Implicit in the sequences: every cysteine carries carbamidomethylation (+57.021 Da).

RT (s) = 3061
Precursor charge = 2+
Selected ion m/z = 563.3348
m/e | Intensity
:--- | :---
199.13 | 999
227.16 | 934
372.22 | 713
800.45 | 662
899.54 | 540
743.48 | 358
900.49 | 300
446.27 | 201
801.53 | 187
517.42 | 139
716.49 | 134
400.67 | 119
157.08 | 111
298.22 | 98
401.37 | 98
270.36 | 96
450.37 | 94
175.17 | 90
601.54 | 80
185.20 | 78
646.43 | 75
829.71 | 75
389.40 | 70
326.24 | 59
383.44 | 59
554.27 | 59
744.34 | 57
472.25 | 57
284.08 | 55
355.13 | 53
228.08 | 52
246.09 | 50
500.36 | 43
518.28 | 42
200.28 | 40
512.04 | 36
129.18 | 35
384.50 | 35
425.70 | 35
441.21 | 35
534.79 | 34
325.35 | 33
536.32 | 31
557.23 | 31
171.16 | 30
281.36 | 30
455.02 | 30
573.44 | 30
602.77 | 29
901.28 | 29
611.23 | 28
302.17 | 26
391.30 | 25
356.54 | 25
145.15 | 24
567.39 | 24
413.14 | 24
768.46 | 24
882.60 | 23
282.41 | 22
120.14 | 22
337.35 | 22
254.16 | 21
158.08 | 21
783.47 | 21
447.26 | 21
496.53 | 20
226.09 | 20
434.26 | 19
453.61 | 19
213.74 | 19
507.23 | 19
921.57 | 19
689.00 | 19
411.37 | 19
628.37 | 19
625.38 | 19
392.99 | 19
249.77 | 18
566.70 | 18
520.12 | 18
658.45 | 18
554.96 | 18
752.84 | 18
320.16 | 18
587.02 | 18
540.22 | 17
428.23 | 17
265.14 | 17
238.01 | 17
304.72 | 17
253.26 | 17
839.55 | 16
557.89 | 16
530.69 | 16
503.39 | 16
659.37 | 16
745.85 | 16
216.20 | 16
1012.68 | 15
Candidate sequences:
1. LLVGPEAGITR: secure
Modified residues: none
Formula: C50H88N14O15
Theoretical neutral mass: 1124.6554 Da
Source protein: GTPase Der (engA, A0A1S1P018)
Protein positions: 205-215
Protein's organism: Methylorubrum extorquens
Neutral mass: 1124.655 Da
Marked peaks:
y1-H2O 157.08
y1 175.17
a2 199.13
b2 227.16
a3 298.22
b3 326.24
y7++ 372.22
b4 383.44
y3 389.40
y8++ 400.67
y4 446.27
y4 isotope 447.26
y9++ 450.37
y5-NH3 500.36
y5 517.42
y5 isotope 518.28
y6 646.43
y7 743.48
y7 isotope 744.34
y8-NH3 783.47
y8 800.45
y8 isotope 801.53
y9-NH3 882.60
y9 899.54
y9 isotope 900.49

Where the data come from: The sample was sourced from Methylorubrum extorquens PA1. Sample conditions: strain: PA1; material: bacterial cells. Digestion was done with trypsin. The spectra come from Orbitrap Fusion, and fragmentation was by HCD. Fragment tolerance: 0.5 m/z.